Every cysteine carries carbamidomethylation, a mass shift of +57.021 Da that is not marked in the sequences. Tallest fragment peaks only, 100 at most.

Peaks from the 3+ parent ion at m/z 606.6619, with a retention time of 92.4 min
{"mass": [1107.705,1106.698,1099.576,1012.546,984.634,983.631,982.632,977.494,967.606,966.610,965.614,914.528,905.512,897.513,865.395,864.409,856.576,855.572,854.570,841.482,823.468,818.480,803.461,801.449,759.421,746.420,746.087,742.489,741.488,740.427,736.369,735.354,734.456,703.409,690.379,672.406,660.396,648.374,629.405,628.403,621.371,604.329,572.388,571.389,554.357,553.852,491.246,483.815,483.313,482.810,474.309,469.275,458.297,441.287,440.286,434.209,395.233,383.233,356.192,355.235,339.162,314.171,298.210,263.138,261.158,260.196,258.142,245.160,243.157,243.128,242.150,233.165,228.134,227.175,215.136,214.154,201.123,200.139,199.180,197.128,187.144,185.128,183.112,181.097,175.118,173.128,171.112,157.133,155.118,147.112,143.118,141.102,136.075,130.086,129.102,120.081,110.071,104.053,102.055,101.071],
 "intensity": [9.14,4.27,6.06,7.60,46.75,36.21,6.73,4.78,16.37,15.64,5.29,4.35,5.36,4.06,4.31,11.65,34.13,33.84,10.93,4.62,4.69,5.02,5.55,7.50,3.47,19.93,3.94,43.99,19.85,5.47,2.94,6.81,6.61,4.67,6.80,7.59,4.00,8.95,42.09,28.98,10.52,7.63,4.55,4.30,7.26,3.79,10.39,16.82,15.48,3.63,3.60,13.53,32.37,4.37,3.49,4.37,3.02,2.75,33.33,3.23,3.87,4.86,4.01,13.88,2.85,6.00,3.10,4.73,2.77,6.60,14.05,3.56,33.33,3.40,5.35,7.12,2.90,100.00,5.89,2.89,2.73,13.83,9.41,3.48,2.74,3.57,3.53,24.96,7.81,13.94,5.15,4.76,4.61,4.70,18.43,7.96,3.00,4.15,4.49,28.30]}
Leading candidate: GLKLEQATIEMLGTADK, probability 0.90
Modifications: none
Theoretical neutral mass: 1816.9605 Da
Precursor mass error: +1.9 ppm
Matched intensity: 14%
Measured neutral mass: 1816.964 Da
Residues whose order the peaks leave open: G1-L2, K3-A7, E10-M11, G13-D16
Marked peaks:
| m/z | ion |
|---|---|
| 147.112 | y1 |
| 491.246 | y5 |
| 604.329 | y6 |
| 864.409 | y8 |
| 977.494 | y9 |
| 171.112 | b2 |
| 740.427 | b7 |
| 841.482 | b8 |
| 129.102 | y1-H2O |
| 130.086 | y1-NH3 |
| 141.102 | b3-H2O++ |
| 823.468 | b8-H2O |
| 469.275 | b9-NH3++ |
| 143.118 | a2 |
| 101.071 | immonium Q |
| 102.055 | immonium E |
| 104.053 | immonium M |
Looks chimeric with: NIQLIGLPTLK, 2+, precursor 605.38. Ions: b2 228.134, y2 260.196, b3 356.192, y4 458.297, y6 628.403, y7 741.488, y8 854.570, y9 982.632

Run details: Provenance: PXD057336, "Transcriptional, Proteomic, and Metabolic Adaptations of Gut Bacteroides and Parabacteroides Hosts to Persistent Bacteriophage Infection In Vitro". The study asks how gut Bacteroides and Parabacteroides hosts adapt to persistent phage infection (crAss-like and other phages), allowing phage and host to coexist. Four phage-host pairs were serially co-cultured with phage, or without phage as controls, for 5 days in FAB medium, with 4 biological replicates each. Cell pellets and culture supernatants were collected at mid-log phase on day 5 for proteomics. The proteins were cleaved with trypsin. Which instrument and fragmentation? Orbitrap Exploris 480 and HCD.